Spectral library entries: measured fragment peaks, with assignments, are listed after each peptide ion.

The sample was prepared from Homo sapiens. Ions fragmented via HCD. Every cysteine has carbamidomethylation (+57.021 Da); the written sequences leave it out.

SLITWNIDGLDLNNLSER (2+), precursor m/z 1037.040
197.13 36 IT-H2O internal; 201.12 265 b2; 215.14 91 IT internal; 251.10 79; 260.14 50 TW-CO internal; 269.19 37
280.10 140; 288.13 124 TW internal; 301.13 72 WN internal; 304.16 53 y2; 314.21 123 b3; 342.18 48
391.19 177 y3; 397.24 136 b4-H2O; 402.18 115 TWN internal; 408.14 47; 415.26 163 b4; 455.27 35
470.24 99; 487.26 42; 504.28 75 y4; 515.26 79 ITWN internal; 571.32 66; 573.27 35
583.32 149 b5-H2O; 601.33 41 b5; 618.32 111 y5; 680.34 54; 697.37 87 b6-H2O; 698.35 70 b6-NH3
715.37 56 b6; 732.36 182 y6; 791.40 36; 793.42 39; 810.45 54 b7-H2O; 828.46 59 b7
829.91 37 y14++; 845.45 326 y7; 943.45 42 y8-NH3; 960.47 406 y8; 976.49 39; 1000.49 41
1010.51 39; 1019.52 39; 1028.51 48 parent-NH3++; 1051.56 227; 1053.55 46; 1073.56 224 y9
1130.58 631 y10; 1228.59 74 y11-NH3; 1233.62 47; 1245.61 1000 y11; 1256.67 61; 1358.69 382 y12
1369.75 67; 1373.66 52; 1455.70 94 y13-NH3; 1472.73 681 y13; 1569.66 51; 1641.78 39 y14-NH3
1658.81 270 y14; 1682.76 52; 1759.86 219 y15; 1795.82 52
Reliability: almost certain, 99%

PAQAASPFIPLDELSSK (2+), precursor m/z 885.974
120.08 20 imm F; 141.10 53 a2; 160.90 20; 169.10 150 b2; 178.67 21; 186.12 48
200.10 122 AQ internal; 228.63 23; 245.13 27 PF internal; 246.13 39; 269.16 36 a3; 271.14 102 AQA internal
274.12 43; 294.68 24; 297.16 669 b3; 321.18 59 y3; 323.17 39; 326.17 47 PLD internal
340.16 51; 358.17 41; 358.50 24; 366.18 28; 368.20 351 b4; 373.18 24
411.24 64 a5; 420.19 56; 422.21 47 b5-NH3; 434.26 34 y4; 439.24 300 b5; 440.23 51
455.22 147 PLDE internal; 508.25 140 b6-H2O; 509.24 105 b6-NH3; 526.26 253 b6; 540.31 30; 563.31 125 y5
568.30 43 PLDEL internal; 587.32 33; 678.34 40 y6; 770.39 39 b8; 806.36 40; 819.13 31
822.42 32; 831.39 47; 837.96 153; 853.76 46; 865.46 40 b9-H2O; 877.47 105
883.47 148 b9; 888.47 965 y8; 926.43 232; 928.45 36; 1001.56 147 y9; 1006.48 36
1057.54 35; 1240.60 44; 1245.68 1000 y11; 1332.71 404 y12; 1334.74 50; 1369.60 42
1403.74 191 y13; 1404.75 203 y13 isotope; 1474.79 113 y14; 1475.80 177 y14 isotope
Reliability: almost certain, 99%